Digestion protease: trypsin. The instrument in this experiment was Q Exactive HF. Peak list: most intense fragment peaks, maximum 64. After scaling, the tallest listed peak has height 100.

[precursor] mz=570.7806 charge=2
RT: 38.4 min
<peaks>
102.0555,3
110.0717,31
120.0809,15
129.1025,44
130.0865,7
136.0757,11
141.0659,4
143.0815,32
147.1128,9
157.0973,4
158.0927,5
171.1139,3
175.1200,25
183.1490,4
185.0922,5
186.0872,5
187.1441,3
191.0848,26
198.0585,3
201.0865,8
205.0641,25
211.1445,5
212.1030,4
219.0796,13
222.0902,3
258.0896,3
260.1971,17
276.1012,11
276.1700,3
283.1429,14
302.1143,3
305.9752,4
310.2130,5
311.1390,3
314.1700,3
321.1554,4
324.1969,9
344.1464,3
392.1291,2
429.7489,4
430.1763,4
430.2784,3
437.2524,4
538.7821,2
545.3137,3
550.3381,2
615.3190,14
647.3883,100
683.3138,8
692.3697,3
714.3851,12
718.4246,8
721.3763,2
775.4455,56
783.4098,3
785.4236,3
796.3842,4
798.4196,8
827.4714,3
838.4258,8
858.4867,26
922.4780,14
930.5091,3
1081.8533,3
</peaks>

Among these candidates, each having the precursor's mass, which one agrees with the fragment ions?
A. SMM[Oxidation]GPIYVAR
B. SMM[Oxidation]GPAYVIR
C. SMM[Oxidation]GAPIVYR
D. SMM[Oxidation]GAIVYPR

It's C: SMM[Oxidation]GAPIVYR.

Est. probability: 99%
Fragment ions: imm(Y) 136.0757; y1-NH3 158.0927; y1 175.1200; int PI-CO 183.1490; a2 191.0848; int M[Oxidation]G 205.0641; int PI 211.1445; b2 219.0796; int M[Oxidation]GA 276.1012; b3-CH4SO 302.1143; int PIV 310.2130; y2-NH3 321.1554; y5^2 324.1969; b5-CH4SO 430.1763; y3 437.2524; parent-CH4SO^2 538.7821; y4 550.3381; y5 647.3883; y6 718.4246; y7 775.4455; y8-CH4SO 858.4867; y8 922.4780